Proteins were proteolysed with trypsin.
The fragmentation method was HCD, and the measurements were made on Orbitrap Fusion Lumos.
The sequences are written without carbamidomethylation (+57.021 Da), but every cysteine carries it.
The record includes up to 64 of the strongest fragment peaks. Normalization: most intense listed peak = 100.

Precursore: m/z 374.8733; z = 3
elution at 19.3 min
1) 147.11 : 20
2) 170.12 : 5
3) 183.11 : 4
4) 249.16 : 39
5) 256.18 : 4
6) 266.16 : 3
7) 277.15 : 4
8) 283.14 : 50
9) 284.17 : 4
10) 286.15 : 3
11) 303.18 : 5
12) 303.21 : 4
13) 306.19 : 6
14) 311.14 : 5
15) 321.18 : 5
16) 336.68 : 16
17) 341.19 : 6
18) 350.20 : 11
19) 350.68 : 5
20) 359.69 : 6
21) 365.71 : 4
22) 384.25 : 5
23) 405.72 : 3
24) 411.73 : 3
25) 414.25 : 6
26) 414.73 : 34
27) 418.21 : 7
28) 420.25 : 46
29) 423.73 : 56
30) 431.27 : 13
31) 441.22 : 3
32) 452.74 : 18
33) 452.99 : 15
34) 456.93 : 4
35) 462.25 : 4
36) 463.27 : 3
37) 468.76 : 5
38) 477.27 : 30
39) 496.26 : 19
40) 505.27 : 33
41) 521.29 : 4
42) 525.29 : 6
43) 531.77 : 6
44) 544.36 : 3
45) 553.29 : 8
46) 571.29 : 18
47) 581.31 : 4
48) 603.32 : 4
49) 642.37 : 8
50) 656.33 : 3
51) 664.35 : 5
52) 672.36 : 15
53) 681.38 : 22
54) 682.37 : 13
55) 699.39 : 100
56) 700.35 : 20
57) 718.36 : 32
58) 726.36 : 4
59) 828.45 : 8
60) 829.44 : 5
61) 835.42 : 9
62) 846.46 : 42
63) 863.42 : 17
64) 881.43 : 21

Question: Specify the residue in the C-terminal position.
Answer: The residue is lysine (K).

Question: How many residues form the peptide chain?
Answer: Number of residues: 9.

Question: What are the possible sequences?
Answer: IYFGTRTHK [almost certain, 99%]

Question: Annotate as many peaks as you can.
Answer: {"y(6)": 699.39, "y(7)++": 423.73, "int. YF-CO": 283.14, "y(7)": 846.46, "a(2)": 249.16, "y(7)-H2O++": 414.73, "y(8)++": 505.27, "y(6)-H2O": 681.38, "y(1)": 147.11, "y(8)-H2O++": 496.26, "y(6)-NH3": 682.37, "y(6)++": 350.20, "y(7)-H2O": 828.45, "y(5)": 642.37, "y(6)-H2O++": 341.19, "int. YF": 311.14, "y(7)-NH3": 829.44, "b(2)": 277.15, "y(2)": 284.17, "int. FGTR": 462.25, "y(2)-H2O": 266.16}